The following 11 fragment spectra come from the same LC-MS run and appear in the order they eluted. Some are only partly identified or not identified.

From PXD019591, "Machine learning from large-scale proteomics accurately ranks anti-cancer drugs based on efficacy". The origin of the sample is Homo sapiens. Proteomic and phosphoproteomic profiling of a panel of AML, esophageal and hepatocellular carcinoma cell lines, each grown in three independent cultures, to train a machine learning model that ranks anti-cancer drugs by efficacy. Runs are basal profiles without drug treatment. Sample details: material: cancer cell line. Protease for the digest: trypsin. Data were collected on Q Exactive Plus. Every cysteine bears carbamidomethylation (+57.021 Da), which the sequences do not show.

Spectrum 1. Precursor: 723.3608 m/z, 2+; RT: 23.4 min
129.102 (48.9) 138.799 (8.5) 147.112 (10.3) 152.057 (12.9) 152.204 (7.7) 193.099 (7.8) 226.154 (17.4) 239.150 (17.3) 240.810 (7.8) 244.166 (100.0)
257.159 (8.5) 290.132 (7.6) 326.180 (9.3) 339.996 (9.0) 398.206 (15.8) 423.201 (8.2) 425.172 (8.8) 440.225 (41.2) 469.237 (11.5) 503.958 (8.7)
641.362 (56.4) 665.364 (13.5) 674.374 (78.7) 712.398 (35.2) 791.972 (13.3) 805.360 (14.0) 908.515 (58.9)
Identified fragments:
  147.112 y1 +K
  244.166 y2 +P
  641.362 y6
  712.398 y7 +A
  908.515 y9 +PV
  257.159 b2 +KQ
  805.360 b7
  129.102 y1-H2O
  226.154 y2-H2O
  239.150 b2-H2O
  440.225 b4-H3PO4
  674.374 precursor-H3PO4 2+
  398.206 PTAQ internal
First choice: KQNS[+79.9663]PVAPTAQPK (0.99)
Molecular formula: C59H101N18O22P; Bond coverage: 6 of 12; Species: Homo sapiens

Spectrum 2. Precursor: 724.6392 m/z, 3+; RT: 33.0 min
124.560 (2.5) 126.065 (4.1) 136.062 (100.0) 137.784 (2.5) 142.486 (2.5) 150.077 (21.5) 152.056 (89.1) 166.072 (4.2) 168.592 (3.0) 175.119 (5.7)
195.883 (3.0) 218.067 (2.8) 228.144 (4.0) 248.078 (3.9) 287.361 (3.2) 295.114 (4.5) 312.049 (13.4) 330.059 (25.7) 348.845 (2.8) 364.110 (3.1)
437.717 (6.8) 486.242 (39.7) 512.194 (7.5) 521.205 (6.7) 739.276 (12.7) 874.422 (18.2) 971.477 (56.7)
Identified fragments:
  175.119 y1 +R
  874.422 y8
  437.717 y8 2+
  971.477 y9 +P
  486.242 y9 2+
  228.144 b2 +RA
  739.276 b7
  521.205 b10 2+ +SNT
  512.194 b10-H2O 2+
First choice: RAS[+79.9663]SAGESNTCPPEIGTSDR (0.45); or RASS[+79.9663]AGESNTCPPEIGTSDR (0.40)
These differ only in where the modification sits.
Species: Homo sapiens

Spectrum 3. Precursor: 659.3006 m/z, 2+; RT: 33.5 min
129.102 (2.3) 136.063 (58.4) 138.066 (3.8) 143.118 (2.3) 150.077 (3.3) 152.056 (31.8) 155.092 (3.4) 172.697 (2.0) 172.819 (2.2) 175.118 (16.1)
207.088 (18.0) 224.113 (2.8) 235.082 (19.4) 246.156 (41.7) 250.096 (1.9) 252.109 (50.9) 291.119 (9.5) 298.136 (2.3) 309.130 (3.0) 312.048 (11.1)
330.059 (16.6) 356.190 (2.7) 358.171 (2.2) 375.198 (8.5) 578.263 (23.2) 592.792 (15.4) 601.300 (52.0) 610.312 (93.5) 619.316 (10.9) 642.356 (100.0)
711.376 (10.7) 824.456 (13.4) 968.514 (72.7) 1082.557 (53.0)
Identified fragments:
  175.118 y1 +R
  246.156 y2 +A
  375.198 y3 +E
  642.356 y6 +PGL
  252.109 b2 +HN
  309.130 b3 +G
  358.171 y3-NH3
  711.376 y7-H3PO4
  356.190 y7-H3PO4 2+
  824.456 y8-H3PO4
  968.514 y10-H3PO4
  1082.557 y11-H3PO4
  235.082 b2-NH3
  291.119 b3-H2O
  578.263 b6-H3PO4
  224.113 a2
  610.312 precursor-H3PO4 2+
First choice: HNGSLS[+79.9663]PGLEAR (0.99)
Molecular formula: C51H85N18O21P; Bond coverage: 6 of 11; Species: Homo sapiens

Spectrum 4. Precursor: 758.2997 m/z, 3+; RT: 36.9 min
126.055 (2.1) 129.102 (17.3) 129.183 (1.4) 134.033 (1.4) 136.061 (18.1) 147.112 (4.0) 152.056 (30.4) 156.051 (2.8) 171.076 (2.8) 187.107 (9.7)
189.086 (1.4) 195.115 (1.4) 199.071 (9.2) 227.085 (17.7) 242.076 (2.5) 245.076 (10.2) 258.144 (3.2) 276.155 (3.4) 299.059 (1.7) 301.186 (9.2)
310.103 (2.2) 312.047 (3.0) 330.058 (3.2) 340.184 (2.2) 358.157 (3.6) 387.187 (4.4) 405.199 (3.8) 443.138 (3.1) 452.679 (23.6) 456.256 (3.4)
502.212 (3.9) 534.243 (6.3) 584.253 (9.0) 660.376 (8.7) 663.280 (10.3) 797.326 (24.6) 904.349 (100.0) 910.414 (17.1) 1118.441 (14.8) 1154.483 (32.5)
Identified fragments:
  147.112 y1 +K
  276.155 y2 +E
  405.199 y3 +E
  534.243 y4 +E
  663.280 y5 +E
  129.102 y1-H2O
  258.144 y2-H2O
  387.187 y3-H2O
  904.349 y8-H3PO4
  452.679 y8-H3PO4 2+
  502.212 y9-H3PO4 2+
  1118.441 y10-H3PO4
  199.071 b2-H2O
  443.138 b4-H2O
  797.326 b7-H2O
  910.414 b8-H2O
  1154.483 b10-H2O
  189.086 a2
  245.076 ED internal
  340.184 PEI internal
  584.253 PEIED internal
First choice: ESEDKPEIEDVGS[+79.9663]DEEEEK (0.90)
Molecular formula: C88H138N21O47P; Bond coverage: 5 of 18; Species: Homo sapiens

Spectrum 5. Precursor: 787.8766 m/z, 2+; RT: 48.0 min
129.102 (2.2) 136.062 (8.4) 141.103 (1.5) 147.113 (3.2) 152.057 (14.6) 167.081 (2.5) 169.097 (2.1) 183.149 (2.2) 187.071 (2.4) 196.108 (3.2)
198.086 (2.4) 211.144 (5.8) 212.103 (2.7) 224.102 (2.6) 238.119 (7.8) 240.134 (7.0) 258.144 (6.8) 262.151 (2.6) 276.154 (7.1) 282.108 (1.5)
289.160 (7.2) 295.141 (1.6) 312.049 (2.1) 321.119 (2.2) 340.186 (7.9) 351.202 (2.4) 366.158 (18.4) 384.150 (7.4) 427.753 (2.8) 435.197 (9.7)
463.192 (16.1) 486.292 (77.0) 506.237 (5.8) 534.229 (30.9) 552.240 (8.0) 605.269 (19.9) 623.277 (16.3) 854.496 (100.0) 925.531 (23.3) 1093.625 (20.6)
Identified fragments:
  147.113 y1 +K
  276.154 y2 +E
  486.292 y4 +PL
  854.496 y8
  427.753 y8 2+
  925.531 y9 +A
  1093.625 y11 +PA
  187.071 b2 +EG
  129.102 y1-H2O
  258.144 y2-H2O
  384.150 b5-H3PO4
  552.240 b7-H3PO4
  623.277 b8-H3PO4
  141.103 PA-CO internal
  169.097 PA internal
  183.149 LP-CO internal
  211.144 LP internal
  240.134 PAA internal
  340.186 PLE internal
First choice: EGAGS[+79.9663]PAAPGTLPLEK (0.90)
Molecular formula: C65H108N17O26P; Bond coverage: 7 of 15; Species: Homo sapiens

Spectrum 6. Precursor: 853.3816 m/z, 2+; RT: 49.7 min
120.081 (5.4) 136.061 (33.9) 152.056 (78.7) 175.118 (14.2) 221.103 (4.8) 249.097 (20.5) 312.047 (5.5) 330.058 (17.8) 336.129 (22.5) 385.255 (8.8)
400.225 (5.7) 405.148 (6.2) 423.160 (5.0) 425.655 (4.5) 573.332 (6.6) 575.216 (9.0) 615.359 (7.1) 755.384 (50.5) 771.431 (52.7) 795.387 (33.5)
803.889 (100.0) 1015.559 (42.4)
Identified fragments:
  175.118 y1 +R
  385.255 y3 +PL
  573.332 y5 +ST
  771.431 y7 +PT
  1015.559 y9 +PF
  249.097 b2 +[-17.0265]-QH
  336.129 b3 +S
  423.160 b4 +S
  405.148 b4-H2O
  221.103 a2
  120.081 imm F
First choice: [-17.0265]-QHSSTS[+79.9663]PFPTSTPLR (0.80); or [-17.0265]-QHSST[+79.9663]SPFPTSTPLR (0.10); or [-17.0265]-QHSS[+79.9663]TSPFPTSTPLR (0.10)
These differ only in where the modification sits.
Species: Homo sapiens

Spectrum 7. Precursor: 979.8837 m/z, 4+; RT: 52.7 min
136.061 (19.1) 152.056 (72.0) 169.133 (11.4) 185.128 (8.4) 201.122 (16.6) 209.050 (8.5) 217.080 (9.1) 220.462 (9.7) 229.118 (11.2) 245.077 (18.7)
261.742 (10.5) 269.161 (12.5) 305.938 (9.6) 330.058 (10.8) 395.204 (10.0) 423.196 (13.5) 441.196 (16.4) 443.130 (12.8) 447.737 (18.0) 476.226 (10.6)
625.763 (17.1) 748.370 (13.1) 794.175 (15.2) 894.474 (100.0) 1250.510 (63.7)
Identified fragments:
  269.161 y2 +HI
  894.474 y8
  447.737 y8 2+
  229.118 b2 +DL
  423.196 b4 +GH
  748.370 b7 +PVE
  1250.510 b11
  625.763 b11 2+
  201.122 a2
  395.204 a4
  217.080 ES internal
  245.077 ED internal
First choice: DLGHPVEEEDELESGDQEDEDDES[+79.9663]EDPGKDLDHI (0.30); or DLGHPVEEEDELES[+79.9663]GDQEDEDDESEDPGKDLDHI (0.30)
These differ only in where the modification sits.

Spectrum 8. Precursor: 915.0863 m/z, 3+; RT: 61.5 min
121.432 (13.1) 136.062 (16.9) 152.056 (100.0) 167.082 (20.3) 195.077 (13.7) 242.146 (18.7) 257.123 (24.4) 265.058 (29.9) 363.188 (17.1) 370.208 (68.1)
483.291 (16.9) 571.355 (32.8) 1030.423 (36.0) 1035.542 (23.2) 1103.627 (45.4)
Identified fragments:
  571.355 y5
  1035.542 y9
  1030.423 b10
First choice: EPTSVSENEGISTIPS[+79.9663]PVTS[+79.9663]PVLSR (0.15); or EPTSVSENEGIST[+79.9663]IPSPVTS[+79.9663]PVLSR (0.10); or EPTSVSENEGISTIPSPVT[+79.9663]S[+79.9663]PVLSR (0.05)
These differ only in where the modification sits.

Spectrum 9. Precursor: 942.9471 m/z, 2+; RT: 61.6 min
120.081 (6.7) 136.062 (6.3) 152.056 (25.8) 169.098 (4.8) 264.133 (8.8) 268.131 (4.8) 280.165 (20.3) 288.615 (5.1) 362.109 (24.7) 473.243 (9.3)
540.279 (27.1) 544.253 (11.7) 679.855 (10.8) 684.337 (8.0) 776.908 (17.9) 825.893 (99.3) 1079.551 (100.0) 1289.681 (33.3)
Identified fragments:
  684.337 y6
  1079.551 y10
  540.279 y10 2+
  1289.681 y12 +PL
  825.893 y15 2+ +PPS[+79.9663]
  679.855 y13-H3PO4 2+
  776.908 y15-H3PO4 2+
  362.109 PPS[+79.9663] internal
  120.081 imm F
First choice: FSPPS[+79.9663]PLPQAVFSTSSR (0.90)
Molecular formula: C82H126N21O28P; Bond coverage: 4 of 16; Species: Homo sapiens

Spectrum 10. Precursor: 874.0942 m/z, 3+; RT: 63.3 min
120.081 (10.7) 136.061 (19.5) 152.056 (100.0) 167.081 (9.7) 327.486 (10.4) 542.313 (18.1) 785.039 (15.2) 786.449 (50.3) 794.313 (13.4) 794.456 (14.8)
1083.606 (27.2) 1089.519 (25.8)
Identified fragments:
  786.449 y7
  1083.606 y10 +PTV
  542.313 y10 2+
  1089.519 b11
  167.081 b2-H2O
  120.081 imm F
First choice: SPFSAVGESNLPS[+79.9663]PSPTVSVNPLTR (0.30); or SPFSAVGESNLPSPS[+79.9663]PTVSVNPLTR (0.20); or S[+79.9663]PFSAVGESNLPSPSPTVSVNPLTR (0.10)
These differ only in where the modification sits.

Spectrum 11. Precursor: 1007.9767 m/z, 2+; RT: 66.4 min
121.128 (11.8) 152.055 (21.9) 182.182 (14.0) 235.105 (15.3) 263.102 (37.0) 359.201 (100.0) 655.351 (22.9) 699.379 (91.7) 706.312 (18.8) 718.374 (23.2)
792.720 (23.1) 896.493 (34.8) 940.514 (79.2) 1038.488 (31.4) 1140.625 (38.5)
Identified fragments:
  359.201 y3 +PSR
  1038.488 y10
  263.102 b2 +DF
  706.312 b6
  699.379 y7-H3PO4
  940.514 y10-H3PO4
  1140.625 y12-H3PO4
  235.105 a2
First choice: DFLSNEASLGAIGT[+79.9663]SLPSR (0.45); or DFLSNEASLGAIGTS[+79.9663]LPSR (0.40)
These differ only in where the modification sits.
Species: Homo sapiens